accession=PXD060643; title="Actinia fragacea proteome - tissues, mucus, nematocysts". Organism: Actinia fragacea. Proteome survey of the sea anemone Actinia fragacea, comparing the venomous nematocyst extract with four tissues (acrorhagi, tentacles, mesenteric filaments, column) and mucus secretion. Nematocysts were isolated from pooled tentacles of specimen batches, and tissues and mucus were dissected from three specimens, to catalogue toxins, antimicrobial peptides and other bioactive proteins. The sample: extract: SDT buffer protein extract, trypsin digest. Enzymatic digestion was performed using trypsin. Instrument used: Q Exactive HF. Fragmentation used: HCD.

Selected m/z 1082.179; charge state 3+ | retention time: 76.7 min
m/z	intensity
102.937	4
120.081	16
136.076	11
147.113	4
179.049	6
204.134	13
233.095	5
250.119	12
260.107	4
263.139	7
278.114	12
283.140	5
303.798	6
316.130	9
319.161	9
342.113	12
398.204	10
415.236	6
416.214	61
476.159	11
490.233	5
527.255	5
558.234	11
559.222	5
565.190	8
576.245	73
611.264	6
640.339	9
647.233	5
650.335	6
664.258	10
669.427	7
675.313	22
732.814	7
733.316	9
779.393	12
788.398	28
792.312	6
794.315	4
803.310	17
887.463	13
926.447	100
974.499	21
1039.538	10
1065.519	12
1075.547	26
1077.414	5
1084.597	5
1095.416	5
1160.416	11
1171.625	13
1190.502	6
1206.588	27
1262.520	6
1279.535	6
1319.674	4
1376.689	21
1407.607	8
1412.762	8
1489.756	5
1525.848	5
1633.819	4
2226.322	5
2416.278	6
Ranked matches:
* NYDGDVQSDTLAQGFGSLGLMTSVLVC[+57.0215]PDGK (0.99)
Intensity explained: 60%
Cleavages seen: 21 of 30
Precursor neutral mass: 3243.515 Da
Fragment ions:
m/z 120.081: immonium F
m/z 136.076: immonium Y
m/z 147.113: y1
m/z 204.134: y2
m/z 233.095: MT internal
m/z 250.119: a2
m/z 260.107: b2-18
m/z 278.114: b2
m/z 319.161: y3
m/z 398.204: y4-18
m/z 415.236: LGLM internal
m/z 416.214: y4
m/z 558.234: y5-18
m/z 559.222: y5-17
m/z 565.190: b5
m/z 576.245: y5
m/z 647.233: b6-17
m/z 664.258: b6
m/z 675.313: y6
m/z 788.398: y7
m/z 792.312: b7
m/z 887.463: y8
m/z 974.499: y9
m/z 1075.547: y10
m/z 1077.414: b10-18
m/z 1095.416: b10
m/z 1190.502: b11-18
m/z 1206.588: y11
m/z 1262.520: b12-17
m/z 1279.535: b12
m/z 1319.674: y12
m/z 1376.689: y13
m/z 1407.607: b13
m/z 1633.819: y16